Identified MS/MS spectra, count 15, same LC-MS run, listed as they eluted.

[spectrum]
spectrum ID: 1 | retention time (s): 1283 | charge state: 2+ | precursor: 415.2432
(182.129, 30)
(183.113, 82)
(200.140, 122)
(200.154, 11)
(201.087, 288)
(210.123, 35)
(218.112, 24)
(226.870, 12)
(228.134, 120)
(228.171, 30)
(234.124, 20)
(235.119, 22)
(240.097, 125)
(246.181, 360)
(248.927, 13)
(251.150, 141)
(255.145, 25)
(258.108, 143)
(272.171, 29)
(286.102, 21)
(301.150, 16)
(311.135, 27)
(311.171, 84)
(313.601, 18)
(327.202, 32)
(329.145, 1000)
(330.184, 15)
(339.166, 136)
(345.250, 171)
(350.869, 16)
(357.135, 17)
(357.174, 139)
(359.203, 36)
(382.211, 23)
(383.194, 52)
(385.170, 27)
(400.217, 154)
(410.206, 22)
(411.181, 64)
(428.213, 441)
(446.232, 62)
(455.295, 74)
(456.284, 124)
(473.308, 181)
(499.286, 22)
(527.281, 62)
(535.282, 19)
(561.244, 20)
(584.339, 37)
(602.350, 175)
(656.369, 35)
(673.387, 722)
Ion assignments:
246.181: y2 +VK
345.250: y3 +V
473.308: y4 +Q
602.350: y5 +E
673.387: y6 +A
228.134: b3 +GVA
357.174: b4 +E
228.171: y2-H2O
455.295: y4-H2O
456.284: y4-NH3
584.339: y5-H2O
210.123: b3-H2O
339.166: b4-H2O
200.140: a3
201.087: int. AE
240.097: int. EQ-H2O
258.108: int. EQ
311.135: int. AEQ-H2O
327.202: int. QVV
329.145: int. AEQ
428.213: int. VAEQ
Best hit: GVAEQVVK (99%)
Formula: C36H64N10O12 | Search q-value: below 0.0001 | Protein: Uncharacterized protein (LMXM_36_6760, E9AUB1) | Protein's organism: Leishmania mexicana

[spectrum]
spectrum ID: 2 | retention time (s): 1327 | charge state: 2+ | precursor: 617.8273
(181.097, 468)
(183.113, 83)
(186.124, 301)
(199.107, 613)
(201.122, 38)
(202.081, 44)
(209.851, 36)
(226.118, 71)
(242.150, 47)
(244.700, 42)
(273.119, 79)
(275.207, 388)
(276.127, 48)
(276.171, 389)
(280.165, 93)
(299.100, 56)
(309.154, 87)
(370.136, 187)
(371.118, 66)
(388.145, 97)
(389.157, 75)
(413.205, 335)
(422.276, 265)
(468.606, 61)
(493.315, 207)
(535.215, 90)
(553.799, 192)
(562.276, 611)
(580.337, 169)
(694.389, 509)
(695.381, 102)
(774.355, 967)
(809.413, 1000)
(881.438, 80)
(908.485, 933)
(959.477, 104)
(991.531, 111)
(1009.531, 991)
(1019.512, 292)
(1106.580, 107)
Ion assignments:
275.207: y2 +KK
422.276: y3 +F
493.315: y4 +A
580.337: y5 +S
694.389: y6 +N
809.413: y7 +D
908.485: y8 +V
1009.531: y9 +T
1106.580: y10 +P
553.799: y10 2+
226.118: b3 +GAP
991.531: y9-H2O
309.154: b4-H2O
181.097: int. PT-H2O
183.113: int. TV-H2O
199.107: int. PT
201.122: int. TV
202.081: int. NS
273.119: int. NSA
276.171: int. FK
388.145: int. DNSA
413.205: int. PTVD
Best hit: GAPTVDNSAFKK (99%)
Formula: C54H87N15O18 | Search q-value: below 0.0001 | Protein: Enkurin domain-containing protein (LMXM_24_0100, E9AWK0) | Protein's organism: Leishmania mexicana

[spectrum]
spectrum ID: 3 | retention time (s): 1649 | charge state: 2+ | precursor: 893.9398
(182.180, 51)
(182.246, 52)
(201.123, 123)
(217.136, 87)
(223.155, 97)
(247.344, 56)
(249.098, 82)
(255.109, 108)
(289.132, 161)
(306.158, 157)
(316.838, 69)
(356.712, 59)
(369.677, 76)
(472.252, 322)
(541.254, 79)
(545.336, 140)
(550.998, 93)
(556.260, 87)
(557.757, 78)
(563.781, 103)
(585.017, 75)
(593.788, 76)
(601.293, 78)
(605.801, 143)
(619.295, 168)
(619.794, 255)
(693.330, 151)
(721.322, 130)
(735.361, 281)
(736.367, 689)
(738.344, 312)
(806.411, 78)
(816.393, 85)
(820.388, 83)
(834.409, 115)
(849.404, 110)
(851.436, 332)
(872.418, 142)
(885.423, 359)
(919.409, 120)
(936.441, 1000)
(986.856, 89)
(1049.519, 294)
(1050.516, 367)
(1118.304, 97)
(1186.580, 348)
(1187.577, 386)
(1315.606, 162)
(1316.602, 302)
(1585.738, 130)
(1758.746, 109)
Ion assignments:
306.158: y2 +MR
735.361: y6
849.404: y7 +N
936.441: y8 +S
1049.519: y9 +I
1186.580: y10 +H
593.788: y10 2+
1315.606: y11 +E
736.367: y12 2+ +R
201.123: b2 +TV
472.252: b4 +DR
601.293: b5 +E
738.344: b6 +H
851.436: b7 +I
619.295: b11 2+
289.132: y2-NH3
919.409: y8-NH3
721.322: b6-NH3
834.409: b7-NH3
885.423: prec-NH3 2+
619.794: b11 2+ isotope
1050.516: y9 isotope
1187.577: y10 isotope
Best hit: TVDREHISNGQMIMR (99%)
Formula: C72H123N25O24S2 | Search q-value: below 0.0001 | Protein: Uncharacterized protein (LMXM_27_1220, E9AZ25) | Protein's organism: Leishmania mexicana

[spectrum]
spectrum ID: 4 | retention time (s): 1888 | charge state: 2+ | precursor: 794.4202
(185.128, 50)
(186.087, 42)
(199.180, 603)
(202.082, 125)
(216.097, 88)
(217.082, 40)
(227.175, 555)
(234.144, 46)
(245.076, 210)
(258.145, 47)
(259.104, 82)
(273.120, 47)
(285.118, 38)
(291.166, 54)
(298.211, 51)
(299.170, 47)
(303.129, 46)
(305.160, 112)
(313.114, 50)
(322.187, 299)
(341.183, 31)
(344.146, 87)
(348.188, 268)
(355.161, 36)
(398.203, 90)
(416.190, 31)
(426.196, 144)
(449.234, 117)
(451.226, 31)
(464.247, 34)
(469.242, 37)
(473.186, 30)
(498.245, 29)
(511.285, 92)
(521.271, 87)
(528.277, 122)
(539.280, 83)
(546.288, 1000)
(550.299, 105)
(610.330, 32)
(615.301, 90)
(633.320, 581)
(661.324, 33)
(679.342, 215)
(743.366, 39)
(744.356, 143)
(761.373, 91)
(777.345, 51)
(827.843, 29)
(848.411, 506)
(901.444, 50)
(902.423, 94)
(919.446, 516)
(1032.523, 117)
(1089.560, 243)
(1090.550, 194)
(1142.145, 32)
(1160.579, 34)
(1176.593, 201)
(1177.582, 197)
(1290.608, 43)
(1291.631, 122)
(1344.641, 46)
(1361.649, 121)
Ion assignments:
234.144: y2 +SK
291.166: y3 +G
348.188: y4 +G
449.234: y5 +T
546.288: y6 +P
633.320: y7 +S
761.373: y8 +Q
848.411: y9 +S
919.446: y10 +A
1032.523: y11 +L
1089.560: y12 +G
1176.593: y13 +S
1290.608: y14 +N
1361.649: y15 +A
227.175: b2 +LL
298.211: b3 +A
528.277: y6-H2O
615.301: y7-H2O
743.366: y8-H2O
744.356: y8-NH3
416.190: y9-NH3 2+
901.444: y10-H2O
902.423: y10-NH3
451.226: y10-H2O 2+
1344.641: y15-NH3
539.280: b6-NH3
199.180: a2
185.128: int. LA
186.087: int. AN
202.082: int. NS
216.097: int. SQ
258.145: int. SGL
259.104: int. NSG
273.120: int. ANS
285.118: int. SQS-H2O
299.170: int. LAN
303.129: int. SQS
Best hit: LLANSGLASQSPTGGSK (99%)
Formula: C66H114N20O25 | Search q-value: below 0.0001 | Protein: Phosphate transport (Pho88) (LMXM_32_1920, E9B429) | Protein's organism: Leishmania mexicana

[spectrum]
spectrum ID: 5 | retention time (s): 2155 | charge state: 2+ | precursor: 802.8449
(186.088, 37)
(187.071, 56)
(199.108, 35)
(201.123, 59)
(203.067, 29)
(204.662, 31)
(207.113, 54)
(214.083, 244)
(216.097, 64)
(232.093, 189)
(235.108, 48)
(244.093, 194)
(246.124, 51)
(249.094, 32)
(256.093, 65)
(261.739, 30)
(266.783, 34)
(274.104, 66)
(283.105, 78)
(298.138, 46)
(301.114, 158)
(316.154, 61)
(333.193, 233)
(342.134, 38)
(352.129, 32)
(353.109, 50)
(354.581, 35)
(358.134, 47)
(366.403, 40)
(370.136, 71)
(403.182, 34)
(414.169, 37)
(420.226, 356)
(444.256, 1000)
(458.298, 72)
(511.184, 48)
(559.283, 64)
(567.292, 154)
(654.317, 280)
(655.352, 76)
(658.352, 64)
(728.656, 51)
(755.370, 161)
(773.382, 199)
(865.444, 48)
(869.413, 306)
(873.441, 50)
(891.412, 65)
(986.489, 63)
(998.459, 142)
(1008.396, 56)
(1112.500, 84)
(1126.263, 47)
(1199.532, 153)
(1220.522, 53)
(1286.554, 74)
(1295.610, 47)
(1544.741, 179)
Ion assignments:
333.193: y2 +WK
420.226: y3 +S
567.292: y4 +F
654.317: y5 +S
755.370: y6 +T
869.413: y7 +N
998.459: y8 +E
1112.500: y9 +N
1199.532: y10 +S
1286.554: y11 +S
232.093: b3 +SGS
214.083: b3-H2O
301.114: b4-H2O
207.113: int. SF-CO
216.097: int. NT
235.108: int. SF
244.093: int. NE
358.134: int. NEN
Best hit: SGSSSSNENTSFSWK (99%)
Formula: C66H97N19O28 | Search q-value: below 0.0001 | Protein: Activator of Hsp90 ATPase AHSA1-like N-terminal domain-containing protein (LMXM_18_0210, E9ARF8) | Protein's organism: Leishmania mexicana
Apparently also in the isolation window: LSDAANC(+57.02)KPGPGSYNVDVDPTAR, charge 3, m/z 802.05; its peaks: b2 201.123, y4 444.256, y5 559.283, y6 658.352, y7 773.382, y9 986.489, y15 1544.741

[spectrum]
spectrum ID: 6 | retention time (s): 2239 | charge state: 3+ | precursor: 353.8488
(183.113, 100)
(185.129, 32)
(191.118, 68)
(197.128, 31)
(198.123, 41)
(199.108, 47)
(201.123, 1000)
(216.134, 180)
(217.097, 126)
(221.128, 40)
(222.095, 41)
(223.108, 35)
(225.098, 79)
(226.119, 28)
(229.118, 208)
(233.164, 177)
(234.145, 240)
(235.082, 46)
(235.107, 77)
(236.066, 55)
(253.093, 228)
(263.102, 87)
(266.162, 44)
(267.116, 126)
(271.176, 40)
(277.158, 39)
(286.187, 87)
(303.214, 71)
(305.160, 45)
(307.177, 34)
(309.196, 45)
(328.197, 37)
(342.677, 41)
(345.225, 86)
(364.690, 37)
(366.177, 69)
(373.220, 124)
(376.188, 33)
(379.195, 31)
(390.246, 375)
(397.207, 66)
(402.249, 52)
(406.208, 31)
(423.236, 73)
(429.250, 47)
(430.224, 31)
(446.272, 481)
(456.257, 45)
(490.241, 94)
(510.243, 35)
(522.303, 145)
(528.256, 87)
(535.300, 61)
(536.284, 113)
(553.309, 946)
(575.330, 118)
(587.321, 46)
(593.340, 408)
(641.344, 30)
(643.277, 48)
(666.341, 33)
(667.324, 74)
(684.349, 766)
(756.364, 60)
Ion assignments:
303.214: y2 +KR
390.246: y3 +S
553.309: y4 +Y
277.158: y4 2+
684.349: y5 +M
342.677: y5 2+
263.102: b2 +FD
376.188: b3 +L
286.187: y2-NH3
373.220: y3-NH3
535.300: y4-H2O
536.284: y4-NH3
666.341: y5-H2O
667.324: y5-NH3
235.107: a2
379.195: int. YSK
Best hit: FDLMYSKR (99%)
Formula: C48H74N12O13S | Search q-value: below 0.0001

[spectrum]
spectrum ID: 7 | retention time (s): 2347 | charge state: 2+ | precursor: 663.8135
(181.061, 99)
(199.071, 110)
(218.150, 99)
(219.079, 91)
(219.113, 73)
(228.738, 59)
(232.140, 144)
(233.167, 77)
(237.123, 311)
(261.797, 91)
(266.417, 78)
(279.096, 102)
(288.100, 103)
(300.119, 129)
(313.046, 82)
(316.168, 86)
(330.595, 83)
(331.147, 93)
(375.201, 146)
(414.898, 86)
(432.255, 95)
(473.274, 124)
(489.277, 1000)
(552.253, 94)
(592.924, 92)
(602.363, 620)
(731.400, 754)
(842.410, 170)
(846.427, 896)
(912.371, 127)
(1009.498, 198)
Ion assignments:
432.255: y4
489.277: y5 +G
602.363: y6 +I
731.400: y7 +E
846.427: y8 +D
1009.498: y9 +Y
199.071: b2-H2O
300.119: b3-H2O
279.096: int. YD
Best hit: ESTYDEIGGLSR (99%)
Formula: C55H87N15O23 | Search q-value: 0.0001 | Protein: Proteasome regulatory ATPase subunit (LMXM_36_4360, E9ATM0) | Protein's organism: Leishmania mexicana

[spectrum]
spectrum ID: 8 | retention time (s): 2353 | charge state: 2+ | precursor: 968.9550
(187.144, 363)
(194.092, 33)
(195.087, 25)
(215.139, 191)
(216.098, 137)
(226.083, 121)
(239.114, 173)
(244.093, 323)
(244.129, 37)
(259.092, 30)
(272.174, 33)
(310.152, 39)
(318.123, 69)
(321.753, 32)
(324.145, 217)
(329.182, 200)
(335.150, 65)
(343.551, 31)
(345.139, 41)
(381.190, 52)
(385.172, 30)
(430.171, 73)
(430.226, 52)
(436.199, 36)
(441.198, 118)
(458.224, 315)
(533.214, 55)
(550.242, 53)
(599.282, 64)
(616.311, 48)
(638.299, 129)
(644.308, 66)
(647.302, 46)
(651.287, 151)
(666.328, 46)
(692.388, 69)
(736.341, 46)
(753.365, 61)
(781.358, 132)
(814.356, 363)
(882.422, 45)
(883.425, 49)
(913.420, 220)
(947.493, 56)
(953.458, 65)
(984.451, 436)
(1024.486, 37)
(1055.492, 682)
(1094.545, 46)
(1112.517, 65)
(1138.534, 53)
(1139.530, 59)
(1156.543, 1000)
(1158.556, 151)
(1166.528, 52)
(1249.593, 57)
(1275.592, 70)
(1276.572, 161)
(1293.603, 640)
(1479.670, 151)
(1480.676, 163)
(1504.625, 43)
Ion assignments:
335.150: y2 +C(+57.02)R
436.199: y3 +T
550.242: y4 +N
651.287: y5 +T
814.356: y6 +Y
913.420: y7 +V
984.451: y8 +A
1055.492: y9 +A
1156.543: y10 +T
1293.603: y11 +H
647.302: y11 2+
1479.670: y12 +W
215.139: b2 +TL
329.182: b3 +N
458.224: b4 +E
644.308: b5 +W
781.358: b6 +H
882.422: b7 +T
953.458: b8 +A
1024.486: b9 +A
318.123: y2-NH3
533.214: y4-NH3
1138.534: y10-H2O
1139.530: y10-NH3
1275.592: y11-H2O
1276.572: y11-NH3
638.299: y11-H2O 2+
441.198: b4-NH3
187.144: a2
430.226: a4
616.311: a5
753.365: a6
216.098: int. TN
226.083: int. NE-H2O
239.114: int. HT
244.093: int. NE
244.129: int. TAA
310.152: int. HTA
324.145: int. WH
381.190: int. HTAA
430.171: int. NEW
883.425: b7 isotope
1480.676: y12 isotope
Best hit: TLNEWHTAAVYTNTC(+57.02)R (99%)
Formula: C83H125N25O27S | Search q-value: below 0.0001 | Protein: Dynein heavy chain (LMXM_23_1310, E9AWF1) | Protein's organism: Leishmania mexicana

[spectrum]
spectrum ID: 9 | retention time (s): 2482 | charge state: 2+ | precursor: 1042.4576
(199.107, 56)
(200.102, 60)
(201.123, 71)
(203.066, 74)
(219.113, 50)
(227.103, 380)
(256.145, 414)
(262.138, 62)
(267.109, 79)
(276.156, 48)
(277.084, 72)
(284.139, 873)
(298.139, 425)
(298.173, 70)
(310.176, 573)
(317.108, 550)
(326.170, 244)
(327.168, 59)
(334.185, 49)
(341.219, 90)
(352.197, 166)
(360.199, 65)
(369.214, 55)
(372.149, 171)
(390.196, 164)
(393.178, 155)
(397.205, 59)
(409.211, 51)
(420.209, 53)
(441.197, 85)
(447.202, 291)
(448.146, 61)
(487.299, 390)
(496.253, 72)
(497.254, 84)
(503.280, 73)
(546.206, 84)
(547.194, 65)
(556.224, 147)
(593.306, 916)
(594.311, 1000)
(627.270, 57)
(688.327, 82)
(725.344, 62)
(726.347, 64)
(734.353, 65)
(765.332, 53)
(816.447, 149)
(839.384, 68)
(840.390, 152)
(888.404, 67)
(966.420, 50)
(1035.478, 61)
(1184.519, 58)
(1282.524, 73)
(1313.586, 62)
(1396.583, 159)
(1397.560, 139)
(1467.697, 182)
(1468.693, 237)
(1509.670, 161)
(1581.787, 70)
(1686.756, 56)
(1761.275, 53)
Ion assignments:
888.404: y7
1035.478: y8 +F
1282.524: y10 +SC(+57.02)
1509.670: y12 +IN
200.102: b2 +AQ
688.327: b6
1396.583: b12
Best hit: AQEM(+15.99)VINSC(+57.02)FAEQQEQR (90%)
Formula: C84H134N26O32S2 | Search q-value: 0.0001 | Protein: Flagellar attachment zone protein 1 conserved domain-containing protein (LMXM_26_1960, E9AYH6) | Protein's organism: Leishmania mexicana

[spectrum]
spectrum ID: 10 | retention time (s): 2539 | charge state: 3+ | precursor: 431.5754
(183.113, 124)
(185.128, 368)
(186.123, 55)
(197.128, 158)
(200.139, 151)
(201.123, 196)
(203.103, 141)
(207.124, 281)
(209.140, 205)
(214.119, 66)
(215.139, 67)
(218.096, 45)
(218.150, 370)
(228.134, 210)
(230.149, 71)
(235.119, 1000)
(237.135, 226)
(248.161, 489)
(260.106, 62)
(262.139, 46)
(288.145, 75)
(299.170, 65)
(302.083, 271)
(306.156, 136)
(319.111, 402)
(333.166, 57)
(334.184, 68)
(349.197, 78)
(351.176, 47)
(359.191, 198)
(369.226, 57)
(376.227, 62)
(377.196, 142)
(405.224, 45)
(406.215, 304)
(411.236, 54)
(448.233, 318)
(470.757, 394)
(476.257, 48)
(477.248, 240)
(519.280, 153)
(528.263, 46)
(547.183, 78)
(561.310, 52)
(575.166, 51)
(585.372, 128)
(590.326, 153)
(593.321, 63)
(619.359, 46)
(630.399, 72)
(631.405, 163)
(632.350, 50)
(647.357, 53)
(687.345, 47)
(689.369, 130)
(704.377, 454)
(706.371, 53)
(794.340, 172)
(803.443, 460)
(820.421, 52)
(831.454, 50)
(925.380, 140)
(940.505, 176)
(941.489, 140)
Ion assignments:
218.150: y2 +AK
406.215: y4 +GM
477.248: y5 +A
590.326: y6 +L
704.377: y7 +N
803.443: y8 +V
940.505: y9 +H
470.757: y9 2+
519.280: y10 2+ +P
185.128: b2 +LA
200.139: y2-H2O
201.123: y2-NH3
687.345: y7-NH3
260.106: int. AGM
299.170: int. NLA
306.156: int. APH
351.176: int. HVN
377.196: int. AAPH
405.224: int. APHV
448.233: int. PHVN
561.310: int. PHVNL
632.350: int. PHVNLA
Best hit: LAAPHVNLAGMAK (99%)
Formula: C57H97N17O15S | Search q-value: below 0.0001 | Protein: Uncharacterized protein (LMXM_07_0220, E9AL32) | Protein's organism: Leishmania mexicana

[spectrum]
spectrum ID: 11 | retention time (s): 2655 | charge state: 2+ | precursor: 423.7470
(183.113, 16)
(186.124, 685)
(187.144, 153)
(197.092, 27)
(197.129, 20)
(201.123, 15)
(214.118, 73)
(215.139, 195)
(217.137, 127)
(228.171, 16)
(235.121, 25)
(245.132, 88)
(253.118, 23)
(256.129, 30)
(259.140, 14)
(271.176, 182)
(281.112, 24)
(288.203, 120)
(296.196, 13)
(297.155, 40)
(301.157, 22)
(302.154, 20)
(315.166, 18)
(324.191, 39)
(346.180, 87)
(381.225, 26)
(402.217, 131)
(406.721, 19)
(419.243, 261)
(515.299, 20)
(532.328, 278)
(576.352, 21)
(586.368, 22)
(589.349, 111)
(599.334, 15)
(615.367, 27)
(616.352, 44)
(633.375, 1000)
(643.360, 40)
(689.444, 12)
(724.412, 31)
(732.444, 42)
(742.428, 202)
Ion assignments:
288.203: y2 +LR
419.243: y3 +M
532.328: y4 +L
633.375: y5 +T
732.444: y6 +V
214.118: b2 +NV
315.166: b3 +T
271.176: y2-NH3
402.217: y3-NH3
515.299: y4-NH3
615.367: y5-H2O
616.352: y5-NH3
197.092: b2-NH3
297.155: b3-H2O
186.124: a2
183.113: int. VT-H2O
187.144: int. TL-CO
197.129: int. TL-H2O
201.123: int. VT
215.139: int. TL
217.137: int. LM-CO
245.132: int. LM
346.180: int. TLM
Best hit: NVTLMLR (99%)
Formula: C36H67N11O10S | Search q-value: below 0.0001 | Protein: Trichohyalin-plectin-homology domain-containing protein (LMXM_36_4910, E9ATS5) | Protein's organism: Leishmania mexicana

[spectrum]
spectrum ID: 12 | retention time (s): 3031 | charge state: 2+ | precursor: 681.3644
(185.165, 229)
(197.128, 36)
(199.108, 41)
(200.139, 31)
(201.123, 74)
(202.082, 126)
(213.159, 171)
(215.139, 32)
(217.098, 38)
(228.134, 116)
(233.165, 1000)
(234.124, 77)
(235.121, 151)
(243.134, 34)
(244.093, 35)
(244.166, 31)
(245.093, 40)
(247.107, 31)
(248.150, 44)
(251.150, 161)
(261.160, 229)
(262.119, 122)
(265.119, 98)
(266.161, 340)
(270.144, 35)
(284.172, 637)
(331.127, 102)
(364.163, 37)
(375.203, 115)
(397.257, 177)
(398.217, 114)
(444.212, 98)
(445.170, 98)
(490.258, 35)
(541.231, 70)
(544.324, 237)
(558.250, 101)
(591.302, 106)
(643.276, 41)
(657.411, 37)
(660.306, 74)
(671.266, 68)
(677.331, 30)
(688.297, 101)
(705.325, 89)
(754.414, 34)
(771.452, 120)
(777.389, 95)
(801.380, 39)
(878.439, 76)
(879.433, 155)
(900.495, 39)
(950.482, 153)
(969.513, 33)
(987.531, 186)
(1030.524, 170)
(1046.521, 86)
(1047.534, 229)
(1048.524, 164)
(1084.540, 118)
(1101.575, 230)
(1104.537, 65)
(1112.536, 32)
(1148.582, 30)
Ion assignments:
284.172: y2 +HK
397.257: y3 +I
544.324: y4 +F
657.411: y5 +I
771.452: y6 +N
900.495: y7 +E
987.531: y8 +S
1101.575: y9 +N
261.160: b2 +LF
375.203: b3 +N
705.325: b6 +SEN
266.161: y2-H2O
969.513: y8-H2O
1084.540: y9-NH3
688.297: b6-NH3
801.380: b7-NH3
233.165: a2
677.331: a6
200.139: int. NI-CO
202.082: int. NS
228.134: int. NI
234.124: int. FN-CO
244.093: int. EN
251.150: int. IH
262.119: int. FN
331.127: int. NSE
398.217: int. FIH
444.212: int. SENI
445.170: int. NSEN
Best hit: LFNSENIFIHK (99%)
Formula: C64H96N16O17 | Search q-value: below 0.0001 | Protein: Tubulin gamma chain (LMXM_25_0960, E9AXH4) | Protein's organism: Leishmania mexicana

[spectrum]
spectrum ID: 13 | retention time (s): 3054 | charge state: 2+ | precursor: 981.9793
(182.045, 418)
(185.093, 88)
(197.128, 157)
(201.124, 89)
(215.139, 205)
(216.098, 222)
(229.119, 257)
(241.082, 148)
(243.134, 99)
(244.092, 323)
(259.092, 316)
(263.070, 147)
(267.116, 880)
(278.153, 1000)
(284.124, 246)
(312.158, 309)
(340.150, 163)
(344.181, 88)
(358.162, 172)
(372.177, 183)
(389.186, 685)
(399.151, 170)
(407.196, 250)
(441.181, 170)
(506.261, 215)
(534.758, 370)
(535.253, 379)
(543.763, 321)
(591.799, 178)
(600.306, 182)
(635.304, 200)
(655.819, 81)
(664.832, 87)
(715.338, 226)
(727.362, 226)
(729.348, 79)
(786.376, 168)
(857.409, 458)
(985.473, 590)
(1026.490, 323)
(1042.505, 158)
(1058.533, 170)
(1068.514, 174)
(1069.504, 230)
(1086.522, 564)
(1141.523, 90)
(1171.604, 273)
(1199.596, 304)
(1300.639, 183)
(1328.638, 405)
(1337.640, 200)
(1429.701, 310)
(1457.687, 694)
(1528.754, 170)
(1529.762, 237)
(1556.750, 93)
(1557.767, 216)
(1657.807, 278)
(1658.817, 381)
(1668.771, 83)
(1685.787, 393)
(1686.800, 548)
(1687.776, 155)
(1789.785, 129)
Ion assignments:
278.153: y2 +MK
407.196: y3 +E
506.261: y4 +V
635.304: y5 +E
244.092: b2 +NE
600.306: b5 +TVR
715.338: b6 +D
786.376: b7 +A
857.409: b8 +A
985.473: b9 +Q
1086.522: b10 +T
543.763: b10 2+
1199.596: b11 +L
1328.638: b12 +E
664.832: b12 2+
1457.687: b13 +E
729.348: b13 2+
1556.750: b14 +V
1685.787: b15 +E
389.186: y3-H2O
1068.514: b10-H2O
1069.504: b10-NH3
534.758: b10-H2O 2+
535.253: b10-NH3 2+
591.799: b11-NH3 2+
655.819: b12-H2O 2+
1668.771: b15-NH3
216.098: a2
1171.604: a11
1429.701: a13
1528.754: a14
1657.807: a15
197.128: int. TL-H2O
201.124: int. TV
215.139: int. TL
229.119: int. EV
241.082: int. EE-H2O
243.134: int. LE
259.092: int. EE
340.150: int. EEV-H2O
344.181: int. TLE
358.162: int. EEV
372.177: int. LEE
1529.762: a14 isotope
1658.817: a15 isotope
1686.800: b15 isotope
Best hit: NETVRDAAQTLEEVEMK (99%)
Formula: C80H135N23O32S | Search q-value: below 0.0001 | Protein: Uncharacterized protein (LMXM_27_2170, E9AZC3) | Protein's organism: Leishmania mexicana

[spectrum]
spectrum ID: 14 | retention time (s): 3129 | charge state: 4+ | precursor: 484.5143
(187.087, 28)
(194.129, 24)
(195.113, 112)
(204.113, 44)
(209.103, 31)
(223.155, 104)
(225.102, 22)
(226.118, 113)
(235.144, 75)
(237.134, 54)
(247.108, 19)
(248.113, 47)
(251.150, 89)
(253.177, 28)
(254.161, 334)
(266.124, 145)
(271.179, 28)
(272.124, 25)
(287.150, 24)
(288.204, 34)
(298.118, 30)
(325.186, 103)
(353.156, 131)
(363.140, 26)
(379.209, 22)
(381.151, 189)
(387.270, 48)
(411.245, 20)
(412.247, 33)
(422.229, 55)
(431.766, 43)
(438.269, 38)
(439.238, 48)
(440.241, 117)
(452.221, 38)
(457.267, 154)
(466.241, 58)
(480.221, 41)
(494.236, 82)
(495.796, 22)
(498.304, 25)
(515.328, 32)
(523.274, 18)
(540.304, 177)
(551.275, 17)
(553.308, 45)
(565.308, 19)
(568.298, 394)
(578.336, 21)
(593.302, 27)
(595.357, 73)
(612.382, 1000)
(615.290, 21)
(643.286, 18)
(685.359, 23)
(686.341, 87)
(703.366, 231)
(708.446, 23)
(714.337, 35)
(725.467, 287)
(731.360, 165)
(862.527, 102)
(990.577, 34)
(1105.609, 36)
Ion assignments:
288.204: y2 +LR
387.270: y3 +V
515.328: y4 +Q
612.382: y5 +P
725.467: y6 +L
862.527: y7 +H
431.766: y7 2+
990.577: y9 +GA
495.796: y9 2+
1105.609: y10 +D
553.308: y10 2+
254.161: b2 +RP
440.241: b3 +W
568.298: b4 +Q
731.360: b5 +Y
271.179: y2-NH3
498.304: y4-NH3
595.357: y5-NH3
708.446: y6-NH3
237.134: b2-NH3
422.229: b3-H2O
551.275: b4-NH3
714.337: b5-NH3
412.247: a3
540.304: a4
703.366: a5
209.103: int. AH
223.155: int. HL-CO
226.118: int. PQ
251.150: int. HL
266.124: int. GAH
272.124: int. VDG
325.186: int. PQV
379.209: int. GAHL
381.151: int. DGAH
438.269: int. LPQV
Best hit: RPWQYVDGAHLPQVLR (99%)
Formula: C89H135N27O22 | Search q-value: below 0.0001 | Protein: Cilia- and flagella-associated protein 206 (LMXM_36_6030, E9AU38) | Protein's organism: Leishmania mexicana

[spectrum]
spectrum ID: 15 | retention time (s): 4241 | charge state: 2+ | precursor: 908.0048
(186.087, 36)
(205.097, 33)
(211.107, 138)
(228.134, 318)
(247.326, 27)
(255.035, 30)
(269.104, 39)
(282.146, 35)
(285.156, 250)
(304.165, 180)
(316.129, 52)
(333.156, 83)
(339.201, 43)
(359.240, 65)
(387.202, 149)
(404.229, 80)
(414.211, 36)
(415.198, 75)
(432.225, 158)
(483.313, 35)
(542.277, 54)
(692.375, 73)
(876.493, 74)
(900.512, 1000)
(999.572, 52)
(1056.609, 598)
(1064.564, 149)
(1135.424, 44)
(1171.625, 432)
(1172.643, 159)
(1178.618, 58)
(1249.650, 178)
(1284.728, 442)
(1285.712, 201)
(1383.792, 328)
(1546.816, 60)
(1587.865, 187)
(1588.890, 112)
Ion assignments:
359.240: y3 +LAR
900.512: y8
999.572: y9 +V
1056.609: y10 +G
1171.625: y11 +D
1284.728: y12 +L
1383.792: y13 +V
1587.865: y15 +GF
228.134: b2 +VQ
285.156: b3 +G
432.225: b4 +F
211.107: b2-NH3
414.211: b4-H2O
415.198: b4-NH3
404.229: a4
186.087: int. QG
205.097: int. GF
304.165: int. GFV
333.156: int. QGF
Best hit: VQGFVLDGVPTTLELAR (99%)
Formula: C82H135N21O25 | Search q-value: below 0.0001 | Protein: Adenylate kinase (LMXM_13_1350, E9APF9) | Protein's organism: Leishmania mexicana

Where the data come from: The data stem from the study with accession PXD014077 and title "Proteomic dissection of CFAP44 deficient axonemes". Species sampled: Leishmania mexicana MHOM/GT/2001/U1103. The study asks how loss of the axonemal protein CFAP44 changes the protein composition of the Leishmania mexicana flagellar axoneme. Flagellar skeletons were purified from CFAP44 knockout promastigotes and the parental Cas9 T7 line and compared by label-free quantitative proteomics. The digest was prepared with trypsin. Acquisition details: instrument Q Exactive, fragmentation HCD.